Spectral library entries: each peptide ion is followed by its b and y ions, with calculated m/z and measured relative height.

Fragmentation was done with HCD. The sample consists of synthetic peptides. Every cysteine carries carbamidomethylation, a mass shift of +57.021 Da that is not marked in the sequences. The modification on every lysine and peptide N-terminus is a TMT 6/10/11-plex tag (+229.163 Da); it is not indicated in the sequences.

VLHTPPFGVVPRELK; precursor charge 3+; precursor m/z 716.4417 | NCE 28
329.239=310 [b1]
340.718=20 [b4++]
376.276=120 [y1]
389.245=10 [b5++]
436.282=60 [y5++]
442.323=260 [b2]
485.816=20 [y6++]
489.360=40 [y2]
511.305=20 [b7++]
539.816=60 [b8++]
579.382=210 [b3]
589.350=100 [b9++]
618.402=40 [y3]
637.395=20 [y9++]
638.884=50 [b10++]
680.429=220 [b4]
685.922=90 [y10++]
734.448=1000 [y11++]
765.461=20 [b12++]
784.972=320 [y12++]
829.983=20 [b13++]
853.501=170 [y13++]
871.556=60 [y5]
886.525=30 [b14++]
910.043=190 [y14++]
970.625=30 [y6]
1078.625=10 [b8]
1126.715=30 [y8]
1177.693=20 [b9]
1276.761=60 [b10]
1370.836=70 [y10]
1467.889=220 [y11]
1568.936=40 [y12]

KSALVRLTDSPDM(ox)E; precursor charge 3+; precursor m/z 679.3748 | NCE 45
148.060=290 [y1]
294.218=120 [b1++]
295.096=130 [y2]
337.734=140 [b2++]
373.252=280 [b3++]
410.123=30 [y3]
429.794=560 [b4++]
479.328=350 [b5++]
507.176=40 [y4]
587.428=100 [b1]
613.921=20 [b7++]
664.445=80 [b8++]
674.460=40 [b2]
721.958=1000 [b9++]
745.497=70 [b3]
765.474=150 [b10++]
814.001=30 [b11++]
858.581=70 [b4]
871.514=280 [b12++]
957.650=50 [b5]

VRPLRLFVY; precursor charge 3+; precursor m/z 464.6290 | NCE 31
182.081=1000 [y1]
243.174=833 [b2++]
281.150=167 [y2]
329.239=100 [b1]
348.242=67 [b4++]
426.292=133 [b5++]
454.274=67 [y7++]
556.369=400 [b7++]
605.903=200 [b8++]
907.540=733 [y7]